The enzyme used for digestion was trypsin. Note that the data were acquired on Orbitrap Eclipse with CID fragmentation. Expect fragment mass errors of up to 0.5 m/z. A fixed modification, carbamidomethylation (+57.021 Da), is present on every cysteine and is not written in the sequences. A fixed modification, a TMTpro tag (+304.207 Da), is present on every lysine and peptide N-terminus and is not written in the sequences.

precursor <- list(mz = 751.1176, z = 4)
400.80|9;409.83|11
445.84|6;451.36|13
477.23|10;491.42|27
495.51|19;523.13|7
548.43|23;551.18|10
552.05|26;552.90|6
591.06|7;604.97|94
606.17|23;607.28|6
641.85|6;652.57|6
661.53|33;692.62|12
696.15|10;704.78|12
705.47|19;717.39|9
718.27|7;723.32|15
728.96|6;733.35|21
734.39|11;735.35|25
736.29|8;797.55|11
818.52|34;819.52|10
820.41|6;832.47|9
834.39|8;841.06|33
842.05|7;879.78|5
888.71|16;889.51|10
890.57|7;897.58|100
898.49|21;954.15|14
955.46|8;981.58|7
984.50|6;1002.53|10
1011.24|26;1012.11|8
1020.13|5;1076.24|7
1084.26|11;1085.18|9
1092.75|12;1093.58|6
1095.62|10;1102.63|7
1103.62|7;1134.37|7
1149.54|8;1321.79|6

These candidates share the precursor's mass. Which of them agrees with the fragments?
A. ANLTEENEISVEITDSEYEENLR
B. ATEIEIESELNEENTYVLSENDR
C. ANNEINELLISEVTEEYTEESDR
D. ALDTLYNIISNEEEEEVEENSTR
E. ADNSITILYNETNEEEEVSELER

Choose D, ALDTLYNIISNEEEEEVEENSTR. Ion types: b and y; matched: 7 for A, 6 for B, 2 for C, 15 for D and 4 for E.

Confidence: 0.99
Ion assignments: 897.58 is y(15)^2+ | 604.97 is b(8)^2+ | 818.52 is b(5) | 661.53 is b(9)^2+ | 841.06 is y(14)^2+ | 491.42 is b(6)^2+ | 1011.24 is y(17)^2+ or b(15)-H2O^2+ | 735.35 is y(6) | 548.43 is b(7)^2+ | 705.47 is b(4) | 954.15 is y(16)^2+ | 1092.75 is y(18)^2+ | 797.55 is y(13)^2+ | 819.52 is b(5) isotope | 477.23 is y(4) | 1095.62 is b(7) | 717.39 is y(6)-H2O | 736.29 is y(6) isotope | 834.39 is y(7) | 955.46 is b(14)^2+ | 981.58 is b(6) | 1321.79 is b(9) | 1020.13 is b(15)^2+